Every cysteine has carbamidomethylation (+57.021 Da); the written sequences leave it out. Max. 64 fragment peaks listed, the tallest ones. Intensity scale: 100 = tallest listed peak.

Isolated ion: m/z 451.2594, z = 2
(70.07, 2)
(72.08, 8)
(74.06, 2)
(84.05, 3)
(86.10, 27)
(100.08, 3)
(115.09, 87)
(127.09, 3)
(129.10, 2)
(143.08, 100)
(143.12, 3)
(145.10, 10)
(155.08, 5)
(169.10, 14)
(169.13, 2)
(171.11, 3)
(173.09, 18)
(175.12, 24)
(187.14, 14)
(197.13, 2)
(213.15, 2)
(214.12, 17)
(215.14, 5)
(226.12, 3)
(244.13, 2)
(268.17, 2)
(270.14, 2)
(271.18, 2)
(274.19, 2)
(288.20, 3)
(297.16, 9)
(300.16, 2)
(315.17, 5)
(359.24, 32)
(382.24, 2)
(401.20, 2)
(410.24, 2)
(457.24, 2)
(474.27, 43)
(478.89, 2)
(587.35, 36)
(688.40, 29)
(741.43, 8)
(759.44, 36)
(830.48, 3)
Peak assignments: y1 +R = 175.12, y2 +L = 288.20, y3 +A = 359.24, y4 +D = 474.27, y5 +I = 587.35, y6 +T = 688.40, y7 +A = 759.44, y8 +A = 830.48, b2 +AA = 143.08, b3 +A = 214.12, b4 +T = 315.17, y2-17 = 271.18, y4-17 = 457.24, y7-18 = 741.43, b4-18 = 297.16, b5-18 = 410.24, a2 = 115.09, int. AT-28 = 145.10, int. AT-18 = 155.08, int. AT = 173.09, int. TI-28 = 187.14, int. TI-18 = 197.13, int. TI = 215.14, int. AAT-18 = 226.12, int. AAT = 244.13, int. IDA = 300.16, int. ATID = 401.20, imm T = 74.06, imm L/I = 86.10
Call: AAATIDALR [confident]
PTMs: none
Calculated mass: 900.5029 Da
Precursor mass error: +1.5 ppm
Share of listed intensity explained: 91%
Source protein: 50S ribosomal protein L10 (rplJ, A0ACD4B453)
Precursor neutral mass: 900.504 Da

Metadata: The sample comes from Microbacterium sp. Sample conditions: strain: HG3. Proteolysis was carried out with trypsin. Acquisition was done on Q Exactive HF.